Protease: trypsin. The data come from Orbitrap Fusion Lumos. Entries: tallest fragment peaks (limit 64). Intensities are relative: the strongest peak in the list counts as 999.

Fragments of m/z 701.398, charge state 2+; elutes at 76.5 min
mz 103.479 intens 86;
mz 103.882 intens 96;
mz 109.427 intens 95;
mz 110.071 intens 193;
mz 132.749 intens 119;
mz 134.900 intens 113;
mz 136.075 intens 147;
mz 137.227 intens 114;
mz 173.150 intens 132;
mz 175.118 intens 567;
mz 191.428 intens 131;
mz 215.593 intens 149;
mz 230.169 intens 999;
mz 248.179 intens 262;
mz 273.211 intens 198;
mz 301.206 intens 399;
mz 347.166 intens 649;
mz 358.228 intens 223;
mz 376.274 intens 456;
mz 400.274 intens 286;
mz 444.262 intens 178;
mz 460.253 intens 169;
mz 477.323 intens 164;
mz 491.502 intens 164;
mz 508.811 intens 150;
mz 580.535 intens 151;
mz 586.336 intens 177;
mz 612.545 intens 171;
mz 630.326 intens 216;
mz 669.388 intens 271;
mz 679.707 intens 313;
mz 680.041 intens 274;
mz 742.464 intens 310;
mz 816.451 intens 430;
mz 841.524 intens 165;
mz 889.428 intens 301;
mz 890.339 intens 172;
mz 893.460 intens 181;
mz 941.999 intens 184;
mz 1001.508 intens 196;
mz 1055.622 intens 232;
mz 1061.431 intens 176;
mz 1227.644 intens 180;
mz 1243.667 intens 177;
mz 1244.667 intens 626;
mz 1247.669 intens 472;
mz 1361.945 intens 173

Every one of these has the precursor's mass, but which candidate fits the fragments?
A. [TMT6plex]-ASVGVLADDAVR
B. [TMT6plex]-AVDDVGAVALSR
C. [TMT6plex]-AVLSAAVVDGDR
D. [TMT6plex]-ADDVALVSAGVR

C. Matched fragment ions of the b and y series: 3 for A, 4 for B, 8 for C and 3 for D.

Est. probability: 0.99
Ion assignments:
230.169: intact tag
347.166: y3
175.118: y1
301.206: b1
742.464: b6
889.428: y9
400.274: b2
1055.622: b9
273.211: a1
841.524: b7